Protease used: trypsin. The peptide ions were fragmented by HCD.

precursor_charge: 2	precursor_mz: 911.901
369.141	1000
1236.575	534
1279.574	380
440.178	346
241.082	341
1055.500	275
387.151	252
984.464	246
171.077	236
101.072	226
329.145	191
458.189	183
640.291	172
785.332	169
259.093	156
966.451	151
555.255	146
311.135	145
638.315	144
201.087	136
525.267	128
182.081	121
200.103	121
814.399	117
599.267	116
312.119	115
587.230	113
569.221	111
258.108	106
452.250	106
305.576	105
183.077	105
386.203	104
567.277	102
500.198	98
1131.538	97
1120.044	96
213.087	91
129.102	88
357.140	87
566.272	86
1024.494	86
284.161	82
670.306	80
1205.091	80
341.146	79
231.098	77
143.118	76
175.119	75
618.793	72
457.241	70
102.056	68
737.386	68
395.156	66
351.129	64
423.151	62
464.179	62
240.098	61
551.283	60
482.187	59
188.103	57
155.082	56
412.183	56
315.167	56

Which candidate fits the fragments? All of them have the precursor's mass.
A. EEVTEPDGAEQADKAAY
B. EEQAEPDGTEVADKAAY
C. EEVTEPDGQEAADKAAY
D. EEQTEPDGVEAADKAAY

(B)
Matching b and y ions: 6 for A, 12 for B, 6 for C and 7 for D.

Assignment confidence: 0.99
Labelled peaks:
immonium Q	101.072
a1	102.056
y1	182.081
AE-H2O internal	183.077
QA internal	200.103
AE internal	201.087
PD internal	213.087
a2	231.098
EQ-H2O internal	240.098
b2-H2O	241.082
EQ internal	258.108
b2	259.093
EQA-H2O internal	311.135
ADK internal	315.167
EQA internal	329.145
b3-H2O	369.141
ADKA internal	386.203
b3	387.151
b4-H2O	440.178
y4	452.250
b4	458.189
PDGTE internal	500.198
y5	567.277
b5-H2O	569.221
b5	587.230
PDGTEV internal	599.267
y12++	618.793
y6	638.315
y7	737.386
y10	1024.494
y12	1236.575